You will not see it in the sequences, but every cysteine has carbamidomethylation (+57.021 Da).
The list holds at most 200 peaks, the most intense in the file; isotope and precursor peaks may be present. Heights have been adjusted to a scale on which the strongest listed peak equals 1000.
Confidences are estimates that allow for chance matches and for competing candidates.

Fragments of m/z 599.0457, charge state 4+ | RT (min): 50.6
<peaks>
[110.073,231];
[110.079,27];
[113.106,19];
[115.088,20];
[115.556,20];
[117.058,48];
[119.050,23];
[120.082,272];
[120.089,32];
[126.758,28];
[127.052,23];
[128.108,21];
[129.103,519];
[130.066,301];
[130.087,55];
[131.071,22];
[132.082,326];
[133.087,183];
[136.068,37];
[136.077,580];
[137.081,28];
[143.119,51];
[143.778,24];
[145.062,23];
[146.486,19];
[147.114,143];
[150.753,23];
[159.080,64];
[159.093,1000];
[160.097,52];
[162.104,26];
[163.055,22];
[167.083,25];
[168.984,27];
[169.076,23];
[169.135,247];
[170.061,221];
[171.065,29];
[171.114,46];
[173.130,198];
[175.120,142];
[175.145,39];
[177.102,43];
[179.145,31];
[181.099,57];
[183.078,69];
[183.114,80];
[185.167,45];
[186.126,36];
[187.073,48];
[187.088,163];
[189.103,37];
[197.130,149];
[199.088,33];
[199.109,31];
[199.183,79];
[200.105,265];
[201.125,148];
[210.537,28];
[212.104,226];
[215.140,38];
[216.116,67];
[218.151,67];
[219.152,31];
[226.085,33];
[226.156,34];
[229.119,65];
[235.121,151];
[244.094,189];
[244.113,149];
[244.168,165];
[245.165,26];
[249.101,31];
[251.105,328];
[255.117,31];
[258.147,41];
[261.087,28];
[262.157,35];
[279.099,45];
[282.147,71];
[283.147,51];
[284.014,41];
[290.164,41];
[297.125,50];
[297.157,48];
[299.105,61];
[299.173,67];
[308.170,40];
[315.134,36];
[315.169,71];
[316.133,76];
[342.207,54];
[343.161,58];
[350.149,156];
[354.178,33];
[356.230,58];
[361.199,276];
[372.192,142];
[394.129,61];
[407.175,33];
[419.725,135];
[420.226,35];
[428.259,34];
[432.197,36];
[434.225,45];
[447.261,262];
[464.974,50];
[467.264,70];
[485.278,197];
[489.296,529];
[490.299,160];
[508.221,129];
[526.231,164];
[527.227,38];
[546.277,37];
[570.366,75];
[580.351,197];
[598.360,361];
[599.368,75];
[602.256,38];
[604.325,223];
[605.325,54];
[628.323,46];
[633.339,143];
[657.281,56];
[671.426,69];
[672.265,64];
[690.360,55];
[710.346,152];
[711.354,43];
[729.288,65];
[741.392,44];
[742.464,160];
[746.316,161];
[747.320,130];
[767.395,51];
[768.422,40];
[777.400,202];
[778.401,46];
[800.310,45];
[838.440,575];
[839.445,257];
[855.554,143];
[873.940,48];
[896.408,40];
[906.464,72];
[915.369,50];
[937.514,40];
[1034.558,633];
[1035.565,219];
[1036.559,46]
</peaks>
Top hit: QDAPNYGWEVAQPVPHDWRK
Confidence: 99%
Precursor mass error: +7.9 ppm; Stretches of unproven order: Q1-D2, P4-N5, Y6-G7, W8-Q12, W18-R19
Annotated peaks: 110.073 (imm H), 129.103 (y1-H2O), 130.087 (y1-NH3), 136.077 (imm Y), 137.081 (imm Y isotope), 147.114 (y1), 159.093 (imm W), 160.097 (imm W isotope), 226.085 (b2-H2O), 244.094 (b2), 297.125 (b3-H2O), 297.157 (internal AQP), 299.173 (internal VAQ), 315.134 (b3), 350.149 (internal PHD), 407.175 (internal YGW), 419.725 (y6 2+), 420.226 (y6 2+ isotope), 489.296 (y3), 490.299 (y3 isotope), 508.221 (b5-H2O), 526.231 (b5), 604.325 (y4), 605.325 (y4 isotope), 672.265 (b6-NH3), 729.288 (b7-NH3), 741.392 (y5), 746.316 (b7), 747.320 (internal PNYGWE), 838.440 (y6), 839.445 (y6 isotope), 915.369 (b8-NH3), 937.514 (y7), 1034.558 (y8), 1035.565 (y8 isotope), 1036.559 (y8 2nd isotope)

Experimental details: Sample from Homo sapiens. Fragmentation | HCD.